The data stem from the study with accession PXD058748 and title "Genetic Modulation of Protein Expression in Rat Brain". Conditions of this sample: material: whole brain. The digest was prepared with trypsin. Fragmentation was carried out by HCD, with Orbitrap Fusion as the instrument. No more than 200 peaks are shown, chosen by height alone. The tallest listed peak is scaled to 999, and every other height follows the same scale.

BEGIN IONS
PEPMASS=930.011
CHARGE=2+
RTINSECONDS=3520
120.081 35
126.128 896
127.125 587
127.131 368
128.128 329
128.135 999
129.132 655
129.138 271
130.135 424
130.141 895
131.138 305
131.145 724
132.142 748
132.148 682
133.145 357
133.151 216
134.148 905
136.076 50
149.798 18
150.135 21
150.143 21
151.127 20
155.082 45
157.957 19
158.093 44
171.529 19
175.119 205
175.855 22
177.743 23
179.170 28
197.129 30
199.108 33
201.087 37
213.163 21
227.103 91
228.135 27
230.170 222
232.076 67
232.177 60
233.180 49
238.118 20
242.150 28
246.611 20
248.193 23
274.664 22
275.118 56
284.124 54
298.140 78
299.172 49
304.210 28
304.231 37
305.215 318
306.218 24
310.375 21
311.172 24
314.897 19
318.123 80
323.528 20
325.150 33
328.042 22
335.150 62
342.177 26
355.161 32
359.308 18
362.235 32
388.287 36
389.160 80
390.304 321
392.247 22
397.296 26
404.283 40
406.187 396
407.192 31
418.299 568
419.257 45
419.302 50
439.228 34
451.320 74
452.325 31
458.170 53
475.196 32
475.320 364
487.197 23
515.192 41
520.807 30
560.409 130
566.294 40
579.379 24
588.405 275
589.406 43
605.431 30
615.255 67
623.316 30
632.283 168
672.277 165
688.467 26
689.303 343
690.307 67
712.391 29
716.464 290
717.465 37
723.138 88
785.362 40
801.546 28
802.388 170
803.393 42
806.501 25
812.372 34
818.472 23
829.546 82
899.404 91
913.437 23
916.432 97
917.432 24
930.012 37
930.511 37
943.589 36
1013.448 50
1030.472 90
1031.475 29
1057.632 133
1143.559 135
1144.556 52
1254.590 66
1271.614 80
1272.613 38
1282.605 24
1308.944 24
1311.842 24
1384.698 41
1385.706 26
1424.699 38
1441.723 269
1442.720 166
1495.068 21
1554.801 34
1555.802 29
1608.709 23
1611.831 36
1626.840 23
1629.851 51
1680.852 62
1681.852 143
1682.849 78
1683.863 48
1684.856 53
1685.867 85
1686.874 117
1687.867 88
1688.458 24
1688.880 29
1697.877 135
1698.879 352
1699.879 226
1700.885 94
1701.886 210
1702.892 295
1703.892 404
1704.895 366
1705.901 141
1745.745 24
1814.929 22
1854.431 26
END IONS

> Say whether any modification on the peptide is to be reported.
Yes. Present: a TMTpro tag on the N-terminus and carbamidomethylation on C13.

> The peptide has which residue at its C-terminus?
Arginine, i.e. R.

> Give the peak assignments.
126.13 -> reporter, 127.13 -> reporter, 127.13 -> reporter, 128.13 -> reporter, 128.14 -> reporter, 129.13 -> reporter, 129.14 -> reporter, 130.14 -> reporter, 130.14 -> reporter, 131.14 -> reporter, 131.15 -> reporter, 132.14 -> reporter, 132.15 -> reporter, 133.15 -> reporter, 133.15 -> reporter, 134.15 -> reporter, 155.08 -> int GP, 158.09 -> y1-NH3, 175.12 -> y1, 199.11 -> int PE-CO, 201.09 -> int EA, 227.10 -> int PE, 228.14 -> int LN, 232.08 -> int AC[Carbamidomethyl], 242.15 -> int LQ, 284.12 -> int GPE, 298.14 -> int PEA, 299.17 -> int GLQ, 305.22 -> whole tag, 306.22 -> whole tag isotope, 318.12 -> y2-NH3, 335.15 -> y2, 342.18 -> int LNN, 355.16 -> int GPEA, 389.16 -> y3-NH3, 390.30 -> a1, 406.19 -> y3, 407.19 -> y3 isotope, 418.30 -> b1, 419.30 -> b1 isotope, 458.17 -> int PEAC[Carbamidomethyl], 475.32 -> b2, 560.41 -> a3, 588.41 -> b3, 589.41 -> b3 isotope, 615.26 -> y5-NH3, 632.28 -> y5, 672.28 -> y6-NH3, 688.47 -> a4, 689.30 -> y6, 690.31 -> y6 isotope, 716.46 -> b4, 717.47 -> b4 isotope, 785.36 -> y7-NH3, 802.39 -> y7, 803.39 -> y7 isotope, 829.55 -> b5, 899.40 -> y8-NH3, 916.43 -> y8, 917.43 -> y8 isotope, 930.01 -> precursor++, 930.51 -> precursor++ isotope, 943.59 -> b6, 1013.45 -> y9-NH3, 1030.47 -> y9, 1031.48 -> y9 isotope, 1057.63 -> b7, 1143.56 -> y10, 1144.56 -> y10 isotope, 1254.59 -> y11-NH3, 1271.61 -> y11, 1272.61 -> y11 isotope, 1384.70 -> y12, 1385.71 -> y12 isotope, 1424.70 -> y13-NH3, 1441.72 -> y13, 1442.72 -> y13 isotope

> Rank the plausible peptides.
1) [TMTpro]-LGLQLNNLGPEAC[Carbamidomethyl]R [99%]

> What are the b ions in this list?
b1, b2, b3, b4, b5, b6 and b7.

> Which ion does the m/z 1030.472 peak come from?
Peak m/z 1030.472 -> y9: the last 9 residues (NNLGPEACR), charge 1+.

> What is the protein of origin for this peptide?
NLR family member X1 (Nlrx1, Q5FVQ8), residues 753 to 766.